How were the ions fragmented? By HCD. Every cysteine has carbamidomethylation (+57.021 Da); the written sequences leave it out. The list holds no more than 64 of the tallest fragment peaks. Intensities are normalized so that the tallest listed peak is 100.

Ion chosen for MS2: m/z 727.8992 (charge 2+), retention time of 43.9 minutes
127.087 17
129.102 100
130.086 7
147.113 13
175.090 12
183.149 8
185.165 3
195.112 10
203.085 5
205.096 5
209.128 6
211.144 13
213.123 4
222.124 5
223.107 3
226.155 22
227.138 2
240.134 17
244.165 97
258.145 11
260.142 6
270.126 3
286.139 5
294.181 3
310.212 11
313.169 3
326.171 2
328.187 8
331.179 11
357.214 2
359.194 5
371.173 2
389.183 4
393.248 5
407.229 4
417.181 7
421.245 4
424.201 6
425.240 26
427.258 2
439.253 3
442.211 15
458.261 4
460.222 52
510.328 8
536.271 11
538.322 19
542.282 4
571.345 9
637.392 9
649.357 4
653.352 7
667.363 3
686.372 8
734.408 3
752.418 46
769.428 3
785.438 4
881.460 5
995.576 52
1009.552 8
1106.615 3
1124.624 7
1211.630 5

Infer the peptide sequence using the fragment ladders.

The precursor m/z of 727.8992 at charge 2+ translates to a neutral mass of 1453.784 Da.

y ladder as read from the C-terminus, with water plus a proton (19.018) as the base:
y1 147.113: +128.095 = K
y2 244.165: +97.052 = P
y3 359.194: +115.029 = D
y4 458.261: +99.067 = V
y5 571.345: +113.084 = L/I
y6 686.372: +115.027 = D
y7 785.438: +99.066 = V
y9 995.576: +210.138 = a mass that would fit L/I + P
y10 1124.624: +129.048 = E
Delta mass, final y ion to intact peptide (MH+): 330.17 = an open gap

Series: b; read from: N-terminus; start: a proton (1.007):
b2 203.085: +202.078 = a mass that would fit A + M, or D + S, or T + T
b3 331.179: +128.094 = K
b4 460.222: +129.043 = E
b? 769.428: +309.206 = an open gap
b? 1211.630: +442.202 = an open gap
Between the last b ion and the whole peptide (MH+ - H2O): 225.15 = a mass that would fit K + P

Partial sequence: <202.078>KE<210.138>VDLVDPK. Mass does not tell L from I, so L stands for either.

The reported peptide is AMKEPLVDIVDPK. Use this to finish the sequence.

Gap 202.078 -> AM (202.078)
Gap 210.138 -> PL (210.137)
Calculated mass 1453.785 Da; observed 1453.784 Da.

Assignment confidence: 99%
Labelled peaks:
* 129.102 = y1-H2O
* 130.086 = y1-NH3
* 147.113 = y1
* 175.090 = a2
* 183.149 = internal PL-CO
* 203.085 = b2
* 211.144 = internal PL
* 226.155 = y2-H2O
* 227.138 = y2-NH3
* 240.134 = internal KE-H2O
* 244.165 = y2
* 258.145 = internal KE
* 260.142 = internal MK
* 310.212 = internal PLV
* 313.169 = b3-H2O
* 328.187 = internal LVD
* 331.179 = b3
* 359.194 = y3
* 371.173 = internal MKE-H2O
* 389.183 = internal MKE
* 425.240 = internal PLVD
* 427.258 = internal VDIV
* 439.253 = internal EPLV
* 442.211 = b4-H2O
* 458.261 = y4
* 460.222 = b4
* 538.322 = internal PLVDI
* 571.345 = y5
* 637.392 = internal PLVDIV
* 686.372 = y6
* 769.428 = b7
* 785.438 = y7
* 995.576 = y9
* 1106.615 = y10-H2O
* 1124.624 = y10
* 1211.630 = b11